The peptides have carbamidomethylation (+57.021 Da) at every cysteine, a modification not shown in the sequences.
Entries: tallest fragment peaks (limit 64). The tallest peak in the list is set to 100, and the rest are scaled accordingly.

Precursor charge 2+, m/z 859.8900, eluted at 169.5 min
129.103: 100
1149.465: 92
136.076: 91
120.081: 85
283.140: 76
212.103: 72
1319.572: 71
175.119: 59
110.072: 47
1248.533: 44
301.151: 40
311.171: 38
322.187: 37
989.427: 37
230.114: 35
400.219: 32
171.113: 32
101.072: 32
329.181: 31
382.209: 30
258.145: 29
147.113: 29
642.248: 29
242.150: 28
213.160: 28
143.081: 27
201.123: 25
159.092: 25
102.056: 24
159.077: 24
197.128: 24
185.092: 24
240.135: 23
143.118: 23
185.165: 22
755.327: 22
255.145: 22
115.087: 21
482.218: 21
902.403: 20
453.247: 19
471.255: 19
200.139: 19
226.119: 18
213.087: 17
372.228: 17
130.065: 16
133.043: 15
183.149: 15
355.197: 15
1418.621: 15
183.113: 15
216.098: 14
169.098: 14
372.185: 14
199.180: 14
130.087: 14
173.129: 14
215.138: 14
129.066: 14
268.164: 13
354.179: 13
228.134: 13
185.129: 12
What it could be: {"AASAVAVCSFLCFCR": "90%"}
Bond coverage: 12 of 14
Source protein: Cyclin-G-associated kinase (GAK, O14976)
Precursor neutral mass: 1717.765 Da
Assignments:
1149.47  y8
120.08  imm F
283.14  b4-18
212.10  b3-18
1319.57  y10
175.12  y1
1248.53  y9
301.15  b4
989.43  y7
230.11  b3
400.22  b5
171.11  int AV
329.18  int ASAV
382.21  b5-18
258.15  int SAV
642.25  y4
242.15  int AVA
143.08  b2
159.08  int AS
240.14  int SAV-18
143.12  int AV-28
755.33  y5
115.09  a2
482.22  y3
902.40  y6
453.25  b6-18
471.26  b6
133.04  imm C(cam)

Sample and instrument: The biological material was derived from Homo sapiens. Conditions of this sample: material: peripheral blood mononuclear cells; treatment: inflammatory stimulation plus dexamethasone; extract: cytoplasmic proteins. Digest: trypsin. Fragmented using HCD.